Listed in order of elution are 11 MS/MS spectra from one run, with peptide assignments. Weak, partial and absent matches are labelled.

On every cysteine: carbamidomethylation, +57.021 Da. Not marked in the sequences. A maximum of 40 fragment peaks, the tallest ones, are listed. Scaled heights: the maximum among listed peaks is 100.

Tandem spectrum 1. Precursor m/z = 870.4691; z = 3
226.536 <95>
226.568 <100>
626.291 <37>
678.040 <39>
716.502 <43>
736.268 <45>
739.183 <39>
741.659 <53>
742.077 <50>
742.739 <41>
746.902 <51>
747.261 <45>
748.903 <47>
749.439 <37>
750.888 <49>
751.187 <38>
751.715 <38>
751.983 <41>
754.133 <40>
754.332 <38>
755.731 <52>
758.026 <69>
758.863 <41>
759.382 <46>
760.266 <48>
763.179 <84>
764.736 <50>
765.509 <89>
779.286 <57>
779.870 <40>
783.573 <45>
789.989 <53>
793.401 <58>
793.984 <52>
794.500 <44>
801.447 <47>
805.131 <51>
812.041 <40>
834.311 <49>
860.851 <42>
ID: unidentified

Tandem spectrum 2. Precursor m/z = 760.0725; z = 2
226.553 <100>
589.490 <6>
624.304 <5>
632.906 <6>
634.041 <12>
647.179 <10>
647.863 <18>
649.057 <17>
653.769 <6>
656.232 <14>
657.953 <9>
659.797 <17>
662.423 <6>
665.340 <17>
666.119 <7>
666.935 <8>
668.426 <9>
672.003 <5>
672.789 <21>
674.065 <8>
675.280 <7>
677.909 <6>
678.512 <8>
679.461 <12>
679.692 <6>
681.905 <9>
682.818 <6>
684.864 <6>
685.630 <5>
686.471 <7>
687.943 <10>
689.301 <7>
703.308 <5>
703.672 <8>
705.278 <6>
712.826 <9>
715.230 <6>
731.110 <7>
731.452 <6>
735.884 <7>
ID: no confident match

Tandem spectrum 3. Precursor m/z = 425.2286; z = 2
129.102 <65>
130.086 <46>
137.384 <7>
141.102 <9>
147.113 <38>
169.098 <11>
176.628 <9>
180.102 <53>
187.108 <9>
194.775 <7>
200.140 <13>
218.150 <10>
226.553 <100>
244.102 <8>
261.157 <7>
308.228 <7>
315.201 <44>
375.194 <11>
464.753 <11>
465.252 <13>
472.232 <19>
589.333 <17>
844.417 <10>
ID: no peptide assigned

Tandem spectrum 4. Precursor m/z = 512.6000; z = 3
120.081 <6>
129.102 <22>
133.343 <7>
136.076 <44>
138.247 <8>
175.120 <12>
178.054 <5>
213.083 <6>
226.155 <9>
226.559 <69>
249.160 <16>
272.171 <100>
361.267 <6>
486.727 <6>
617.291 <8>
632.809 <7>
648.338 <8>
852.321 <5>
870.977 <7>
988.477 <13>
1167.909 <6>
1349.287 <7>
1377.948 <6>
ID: YLKENPKEFDPR [65%]
Fragment assignments:
120.08  imm. F
136.08  imm. Y
175.12  y1
226.16  internal PK
249.16  a2
272.17  y2
617.29  internal PKEFD
632.81  b10²⁺
648.34  b5

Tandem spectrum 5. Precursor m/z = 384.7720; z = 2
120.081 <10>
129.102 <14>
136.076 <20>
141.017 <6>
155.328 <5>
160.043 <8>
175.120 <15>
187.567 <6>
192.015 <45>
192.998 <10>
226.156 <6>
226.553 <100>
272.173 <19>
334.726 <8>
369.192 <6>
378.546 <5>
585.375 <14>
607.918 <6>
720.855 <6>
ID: no reliable match

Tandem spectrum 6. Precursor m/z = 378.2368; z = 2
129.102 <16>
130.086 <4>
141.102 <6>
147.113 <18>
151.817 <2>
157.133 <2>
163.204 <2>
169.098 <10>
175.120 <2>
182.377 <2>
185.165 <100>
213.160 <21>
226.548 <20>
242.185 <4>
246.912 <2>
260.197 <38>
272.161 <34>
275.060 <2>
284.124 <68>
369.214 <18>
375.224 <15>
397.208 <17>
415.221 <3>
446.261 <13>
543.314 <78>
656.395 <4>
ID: VLPADLK [95%]
Chemical formula: C35H62N8O10
Intensity explained: 89%
Fragment assignments:
129.10  y1-H2O
130.09  y1-NH3
141.10  internal PA-CO
147.11  y1
169.10  internal PA
185.17  a2
213.16  b2
242.19  y2-H2O
260.20  y2
272.16  y5²⁺
284.12  internal PAD
375.22  y3
397.21  internal LPAD
446.26  y4
543.31  y5
656.40  y6

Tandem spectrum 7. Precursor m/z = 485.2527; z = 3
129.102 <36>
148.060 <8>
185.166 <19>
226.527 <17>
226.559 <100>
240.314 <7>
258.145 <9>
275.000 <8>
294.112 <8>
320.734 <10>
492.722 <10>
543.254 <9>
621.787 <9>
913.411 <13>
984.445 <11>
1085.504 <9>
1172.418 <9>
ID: VLEKTIDYSEEK [60%]
Fragment assignments:
129.10  y1-H2O
185.17  a2
258.15  y2-H2O
492.72  y8²⁺
984.45  y8

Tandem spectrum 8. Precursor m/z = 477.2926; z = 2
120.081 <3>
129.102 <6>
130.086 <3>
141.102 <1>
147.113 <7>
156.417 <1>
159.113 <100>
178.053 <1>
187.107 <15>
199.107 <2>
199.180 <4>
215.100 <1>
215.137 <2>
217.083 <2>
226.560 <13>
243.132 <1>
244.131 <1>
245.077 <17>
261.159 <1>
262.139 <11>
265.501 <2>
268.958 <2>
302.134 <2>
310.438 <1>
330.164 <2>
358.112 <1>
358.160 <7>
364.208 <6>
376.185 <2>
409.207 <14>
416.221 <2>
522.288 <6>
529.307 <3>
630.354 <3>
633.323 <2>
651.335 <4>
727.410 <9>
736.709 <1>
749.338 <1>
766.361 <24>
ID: no confident match
Several fragments fit a peptide of similar m/z: SVDEIFDK, charge 2, m/z 476.73; its peaks: y1 147.11, b2 187.11, y2 262.14, b3 302.13, y3 409.21, y4 522.29, y5 651.34, y6 766.36

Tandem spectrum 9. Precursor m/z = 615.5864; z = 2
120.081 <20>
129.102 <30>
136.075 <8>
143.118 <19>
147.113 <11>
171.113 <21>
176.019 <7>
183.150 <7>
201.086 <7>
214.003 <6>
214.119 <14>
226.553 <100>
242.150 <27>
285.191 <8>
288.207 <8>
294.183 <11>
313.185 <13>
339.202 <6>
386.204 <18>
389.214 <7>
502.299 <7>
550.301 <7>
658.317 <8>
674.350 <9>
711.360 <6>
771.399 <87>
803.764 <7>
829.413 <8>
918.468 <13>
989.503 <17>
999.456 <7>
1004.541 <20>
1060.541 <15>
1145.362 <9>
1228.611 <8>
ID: no reliable match

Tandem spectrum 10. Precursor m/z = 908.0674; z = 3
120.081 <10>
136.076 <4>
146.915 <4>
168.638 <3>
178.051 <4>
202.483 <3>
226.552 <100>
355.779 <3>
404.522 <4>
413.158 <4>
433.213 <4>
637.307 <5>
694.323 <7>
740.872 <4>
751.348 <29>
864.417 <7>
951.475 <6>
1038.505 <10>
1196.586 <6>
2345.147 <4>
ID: unassigned

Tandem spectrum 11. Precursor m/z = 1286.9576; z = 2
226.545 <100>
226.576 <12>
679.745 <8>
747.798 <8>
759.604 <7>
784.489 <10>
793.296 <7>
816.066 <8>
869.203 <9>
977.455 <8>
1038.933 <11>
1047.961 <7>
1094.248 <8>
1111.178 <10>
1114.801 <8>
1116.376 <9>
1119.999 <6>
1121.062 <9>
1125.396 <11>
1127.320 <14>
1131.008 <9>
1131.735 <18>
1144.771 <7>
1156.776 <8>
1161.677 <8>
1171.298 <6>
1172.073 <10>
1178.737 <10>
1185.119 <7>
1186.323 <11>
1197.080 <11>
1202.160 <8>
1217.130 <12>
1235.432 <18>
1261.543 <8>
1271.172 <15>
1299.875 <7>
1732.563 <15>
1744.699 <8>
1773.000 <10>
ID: no reliable match

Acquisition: This sample is of Fervidobacterium changbaicum origin. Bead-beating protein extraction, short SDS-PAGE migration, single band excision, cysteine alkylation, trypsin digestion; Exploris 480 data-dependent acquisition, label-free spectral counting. Sample conditions: strain: CBS-1; genome: CP026721. The protein sample was treated with trypsin for digestion. The mass spectrometer used for acquisition was Orbitrap Exploris 480.